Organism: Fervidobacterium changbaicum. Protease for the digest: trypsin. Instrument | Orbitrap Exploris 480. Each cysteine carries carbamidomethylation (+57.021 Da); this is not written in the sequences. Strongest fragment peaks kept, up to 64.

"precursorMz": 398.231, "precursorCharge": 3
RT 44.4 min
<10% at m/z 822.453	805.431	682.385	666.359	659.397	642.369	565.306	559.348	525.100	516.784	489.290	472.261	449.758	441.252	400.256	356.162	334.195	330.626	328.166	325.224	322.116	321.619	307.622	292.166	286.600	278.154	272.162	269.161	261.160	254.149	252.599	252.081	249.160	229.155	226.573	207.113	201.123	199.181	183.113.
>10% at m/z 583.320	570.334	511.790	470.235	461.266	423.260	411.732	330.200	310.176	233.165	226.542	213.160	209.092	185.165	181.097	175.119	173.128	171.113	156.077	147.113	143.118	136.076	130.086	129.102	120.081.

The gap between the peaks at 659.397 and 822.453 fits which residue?
Difference 163.056, in line with tyrosine (Y) (residue mass 163.063).

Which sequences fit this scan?
GLTVYGITGRR (0.99)

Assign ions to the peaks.
y1 (175.119), y4 (489.290), y6 (659.397), y6²⁺ (330.200), y7 (822.453), y7²⁺ (411.732), y8²⁺ (461.266), y9²⁺ (511.790), b2 (171.113), b3 (272.162), b8 (805.431), y4-NH3 (472.261), y6-NH3 (642.369), b3-H2O (254.149), a2 (143.118), imm(Y) (136.076)

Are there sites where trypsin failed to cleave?
The sequence shows 1: after R10.